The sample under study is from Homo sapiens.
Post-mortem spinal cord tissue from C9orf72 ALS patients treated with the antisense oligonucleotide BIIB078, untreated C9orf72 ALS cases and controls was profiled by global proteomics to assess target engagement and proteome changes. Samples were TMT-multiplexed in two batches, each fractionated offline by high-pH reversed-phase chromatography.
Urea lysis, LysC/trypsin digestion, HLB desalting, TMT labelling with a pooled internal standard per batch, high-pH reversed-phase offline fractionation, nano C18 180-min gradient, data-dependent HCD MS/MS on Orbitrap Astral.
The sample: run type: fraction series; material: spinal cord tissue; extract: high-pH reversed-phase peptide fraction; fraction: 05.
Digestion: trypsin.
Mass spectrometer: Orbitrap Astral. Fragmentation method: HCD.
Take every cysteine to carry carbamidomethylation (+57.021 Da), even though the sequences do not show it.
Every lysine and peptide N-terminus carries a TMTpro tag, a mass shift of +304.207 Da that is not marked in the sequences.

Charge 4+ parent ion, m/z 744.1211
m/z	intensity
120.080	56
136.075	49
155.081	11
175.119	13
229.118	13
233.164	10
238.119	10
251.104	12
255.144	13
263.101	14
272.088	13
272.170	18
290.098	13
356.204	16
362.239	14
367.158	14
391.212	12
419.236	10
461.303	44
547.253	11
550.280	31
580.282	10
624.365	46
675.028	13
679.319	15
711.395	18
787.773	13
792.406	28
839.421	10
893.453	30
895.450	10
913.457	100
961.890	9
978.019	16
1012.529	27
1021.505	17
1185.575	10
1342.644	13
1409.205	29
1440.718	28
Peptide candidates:
  GVYSSDVFDIFPGTYQTLEMFPR, probability 99%
PTMs: only the fixed ones
Theoretical neutral mass: 2972.4591 Da
Precursor mass error: -1.3 ppm
Cleavages seen: 15 of 22
Source protein: Ceruloplasmin (CP, P00450)
Protein positions: 1009-1031
Protein's organism: Homo sapiens
Residues whose order the peaks leave open: S5-D6, F8-P12, G13-Y15
Matched peaks: 120.08 = immonium F, 136.08 = immonium Y, 155.08 = internal-PG, 175.12 = y1, 229.12 = internal-DI, 251.10 = internal-YS, 255.14 = y2-NH3, 263.10 = internal-FD, 272.09 = internal-SSD-H2O, 272.17 = y2, 290.10 = internal-SSD, 362.24 = b1, 419.24 = y3, 461.30 = b2, 547.25 = internal-PGTYQ, 550.28 = y4, 624.37 = b3, 679.32 = y5, 711.40 = b4, 792.41 = y6, 893.45 = y7, 895.45 = b6-H2O, 913.46 = b6, 1012.53 = b7, 1021.51 = y8, 1342.64 = y11